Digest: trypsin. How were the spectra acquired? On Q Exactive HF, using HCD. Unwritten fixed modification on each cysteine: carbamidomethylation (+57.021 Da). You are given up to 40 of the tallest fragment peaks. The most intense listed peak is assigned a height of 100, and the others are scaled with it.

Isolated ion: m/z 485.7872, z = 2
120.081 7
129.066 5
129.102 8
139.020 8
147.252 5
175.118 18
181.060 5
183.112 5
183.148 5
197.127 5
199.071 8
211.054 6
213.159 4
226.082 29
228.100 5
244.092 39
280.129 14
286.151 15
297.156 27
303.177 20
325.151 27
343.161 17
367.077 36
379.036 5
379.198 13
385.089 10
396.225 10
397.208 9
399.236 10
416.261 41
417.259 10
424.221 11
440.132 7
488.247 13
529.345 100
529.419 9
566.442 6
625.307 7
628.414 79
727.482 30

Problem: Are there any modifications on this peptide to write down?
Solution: None to report.

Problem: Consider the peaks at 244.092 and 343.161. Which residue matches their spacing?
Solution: The residue mass of valine (V) is 99.068, which matches the gap of 99.069.

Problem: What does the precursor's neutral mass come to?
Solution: 969.560 Da = 2 × (m/z − 1.00728).

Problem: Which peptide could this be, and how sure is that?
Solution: ENVVIIGAR (secure)

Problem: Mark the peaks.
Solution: 529.345 (y5+), 628.414 (y6+), 416.261 (y4+), 244.092 (b2+), 727.482 (y7+), 226.082 (b2-H2O+), 325.151 (b3-H2O+), 303.177 (y3+), 175.118 (y1+), 343.161 (b3+), 286.151 (y3-NH3+), 424.221 (b4-H2O+), 399.236 (y4-NH3+), 129.066 (internal GA), 213.159 (internal VI)